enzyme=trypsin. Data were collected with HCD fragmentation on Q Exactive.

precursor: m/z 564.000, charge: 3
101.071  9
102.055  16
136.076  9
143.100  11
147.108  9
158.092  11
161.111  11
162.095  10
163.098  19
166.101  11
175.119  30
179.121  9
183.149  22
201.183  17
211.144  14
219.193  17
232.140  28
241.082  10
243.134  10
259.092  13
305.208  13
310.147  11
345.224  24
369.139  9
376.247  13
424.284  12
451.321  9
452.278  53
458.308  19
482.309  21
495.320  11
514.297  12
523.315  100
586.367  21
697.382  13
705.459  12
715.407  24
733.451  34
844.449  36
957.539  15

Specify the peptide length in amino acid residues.
12 residues long.

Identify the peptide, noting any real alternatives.
[iTRAQ8plex]-FAPLLEEQILGR, 0.99

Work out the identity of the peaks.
{"y1": 175.119, "y2": 232.140, "y3": 345.224, "y4": 458.308, "y5": 586.367, "y6": 715.407, "y7": 844.449, "y8": 957.539, "b1": 452.278, "b2": 523.315, "b4": 733.451, "y1-NH3": 158.092, "a1": 424.284, "a2": 495.320, "a4": 705.459, "internal PL-CO": 183.149, "internal PL": 211.144, "internal EE-H2O": 241.082, "internal LE": 243.134, "internal EE": 259.092, "immonium Q": 101.071, "immonium E": 102.055}

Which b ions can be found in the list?
b1, b2 and b4.

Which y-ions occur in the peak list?
y1, y2, y3, y4, y5, y6, y7 and y8.

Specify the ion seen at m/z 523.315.
The peak at m/z 523.315 comes from b2, that is, the first 2 residues (FA), charge 1+.

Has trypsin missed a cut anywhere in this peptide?
No missed cleavages.